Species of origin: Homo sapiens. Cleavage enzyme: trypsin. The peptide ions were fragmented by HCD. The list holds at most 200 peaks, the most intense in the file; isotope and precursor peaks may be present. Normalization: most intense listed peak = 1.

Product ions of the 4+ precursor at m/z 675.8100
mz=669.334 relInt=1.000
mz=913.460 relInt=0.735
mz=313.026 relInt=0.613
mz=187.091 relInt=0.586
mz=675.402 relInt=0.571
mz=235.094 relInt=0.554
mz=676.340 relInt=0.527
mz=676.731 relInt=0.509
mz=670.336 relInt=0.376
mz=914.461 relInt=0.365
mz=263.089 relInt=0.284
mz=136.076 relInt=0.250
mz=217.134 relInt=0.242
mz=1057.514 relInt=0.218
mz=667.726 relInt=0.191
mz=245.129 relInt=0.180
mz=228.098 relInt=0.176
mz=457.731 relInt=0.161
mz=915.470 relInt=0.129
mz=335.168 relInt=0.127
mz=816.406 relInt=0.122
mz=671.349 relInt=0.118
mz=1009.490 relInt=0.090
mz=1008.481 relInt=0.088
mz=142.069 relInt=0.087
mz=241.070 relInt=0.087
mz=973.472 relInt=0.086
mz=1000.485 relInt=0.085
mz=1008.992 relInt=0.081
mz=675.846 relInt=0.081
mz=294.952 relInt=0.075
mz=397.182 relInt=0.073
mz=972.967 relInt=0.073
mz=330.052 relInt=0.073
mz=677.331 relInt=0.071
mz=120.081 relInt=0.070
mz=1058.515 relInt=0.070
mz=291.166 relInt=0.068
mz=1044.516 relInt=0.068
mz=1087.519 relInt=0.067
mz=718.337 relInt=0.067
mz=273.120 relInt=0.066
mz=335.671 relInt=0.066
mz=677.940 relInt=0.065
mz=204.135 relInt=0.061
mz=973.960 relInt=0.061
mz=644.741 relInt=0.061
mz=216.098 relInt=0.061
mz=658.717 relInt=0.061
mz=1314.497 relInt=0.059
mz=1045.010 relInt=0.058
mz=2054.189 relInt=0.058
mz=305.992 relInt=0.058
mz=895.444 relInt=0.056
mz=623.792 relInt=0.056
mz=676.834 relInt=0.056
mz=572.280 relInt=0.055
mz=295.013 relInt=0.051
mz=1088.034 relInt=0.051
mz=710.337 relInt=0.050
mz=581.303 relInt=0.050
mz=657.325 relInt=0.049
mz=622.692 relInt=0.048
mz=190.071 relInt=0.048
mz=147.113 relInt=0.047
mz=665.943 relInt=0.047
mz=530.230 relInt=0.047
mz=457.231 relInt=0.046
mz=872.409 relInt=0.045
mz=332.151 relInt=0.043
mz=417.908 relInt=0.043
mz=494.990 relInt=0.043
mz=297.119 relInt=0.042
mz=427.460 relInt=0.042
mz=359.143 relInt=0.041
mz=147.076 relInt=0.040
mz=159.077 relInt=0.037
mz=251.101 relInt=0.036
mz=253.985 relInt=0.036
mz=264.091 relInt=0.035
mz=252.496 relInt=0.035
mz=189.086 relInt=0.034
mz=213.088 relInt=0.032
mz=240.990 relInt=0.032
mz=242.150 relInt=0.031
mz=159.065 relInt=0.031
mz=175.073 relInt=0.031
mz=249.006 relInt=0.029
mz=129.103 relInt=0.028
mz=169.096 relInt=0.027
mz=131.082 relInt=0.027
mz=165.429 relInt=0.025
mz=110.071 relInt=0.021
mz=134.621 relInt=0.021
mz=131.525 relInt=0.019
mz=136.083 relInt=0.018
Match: MMSSASAAGTQQ(+0.98)IYSQGSPFPSGHSGK [35%]; else MMSSASAAGTQ(+0.98)QIYSQGSPFPSGHSGK [35%]; else MMSSASAAGTQQIYSQGSPFPSGHSGK picked at isotope +1 [15%]
Source protein: Aryl hydrocarbon receptor nuclear translocator 2 (ARNT2, Q9HBZ2); Location: 509-535; Species: Homo sapiens; Precursor neutral mass: 2699.211 Da
Identified fragments for the first candidate:
110.071  H immonium
120.081  F immonium
129.103  y1-H2O
131.082  SA-CO internal
136.076  Y immonium
147.076  SS-CO internal
147.113  y1
159.077  SA internal
175.073  SS internal
204.135  y2
216.098  SQ internal
217.134  PF-CO internal
235.094  a2
245.129  PF internal
263.089  b2
264.091  b2 isotope
273.120  SQG internal
291.166  y3
335.168  y7 2+
335.671  y7 2+ isotope
457.231  y9 2+
572.280  y6
669.334  y7
670.336  y7 isotope
718.337  y14 2+
816.406  y8
895.444  y9-H2O
913.460  y9
914.461  y9 isotope
915.470  y9 2nd isotope
1000.485  y10
1044.516  y21-H2O 2+
1045.010  y21-H2O 2+ isotope
1057.514  y11
1058.515  y11 isotope
1088.034  y22-H2O 2+